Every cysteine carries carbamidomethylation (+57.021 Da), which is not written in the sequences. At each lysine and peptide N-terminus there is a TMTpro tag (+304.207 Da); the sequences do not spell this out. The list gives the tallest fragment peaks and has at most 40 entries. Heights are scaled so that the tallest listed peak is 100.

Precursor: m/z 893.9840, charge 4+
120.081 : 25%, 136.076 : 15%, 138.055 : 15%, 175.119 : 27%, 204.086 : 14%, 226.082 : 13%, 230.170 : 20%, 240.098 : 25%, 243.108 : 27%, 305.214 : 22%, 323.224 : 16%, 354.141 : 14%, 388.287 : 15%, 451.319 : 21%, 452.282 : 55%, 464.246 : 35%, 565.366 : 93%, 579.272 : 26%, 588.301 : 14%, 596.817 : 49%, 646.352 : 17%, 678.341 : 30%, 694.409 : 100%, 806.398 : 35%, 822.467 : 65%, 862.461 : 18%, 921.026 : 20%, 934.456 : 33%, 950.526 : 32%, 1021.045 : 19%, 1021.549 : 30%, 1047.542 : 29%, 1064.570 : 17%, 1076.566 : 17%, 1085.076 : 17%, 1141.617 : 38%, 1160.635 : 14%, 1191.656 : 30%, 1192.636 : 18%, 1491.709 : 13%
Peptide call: FLEQQNQVLQTKW[+31.9898]ELLQQVDTSTR
Assignment confidence: 0.85
Modifications: dioxidation on W13; Precursor mass error: -1.8 ppm; Matched intensity: 71%; Backbone bonds with an ion: 18 of 23; Measured neutral mass: 3571.907 Da
Explained peaks:
120.081 : 25% [imm F], 136.076 : 15% [?], 138.055 : 15% [?], 175.119 : 27% [y1], 204.086 : 14% [?], 226.082 : 13% [?], 230.170 : 20% [?], 240.098 : 25% [?], 243.108 : 27% [internal QN], 305.214 : 22% [intact tag], 323.224 : 16% [?], 354.141 : 14% [?], 388.287 : 15% [?], 451.319 : 21% [?], 452.282 : 55% [b1], 464.246 : 35% [y4], 565.366 : 93% [b2], 579.272 : 26% [y5], 588.301 : 14% [?], 596.817 : 49% [?], 646.352 : 17% [?], 678.341 : 30% [y6], 694.409 : 100% [b3], 806.398 : 35% [y7], 822.467 : 65% [b4], 862.461 : 18% [?], 921.026 : 20% [?], 934.456 : 33% [y8], 950.526 : 32% [b5], 1021.045 : 19% [y14^2], 1021.549 : 30% [y14^2+i], 1047.542 : 29% [y9], 1064.570 : 17% [b6], 1076.566 : 17% [y15-NH3^2], 1085.076 : 17% [y15^2], 1141.617 : 38% [y16^2], 1160.635 : 14% [y10], 1191.656 : 30% [?], 1192.636 : 18% [b7], 1491.709 : 13% [?]

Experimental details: The biological material was derived from Homo sapiens. The protease used was trypsin. MS instrument: Orbitrap Exploris 480 | fragmentation: HCD.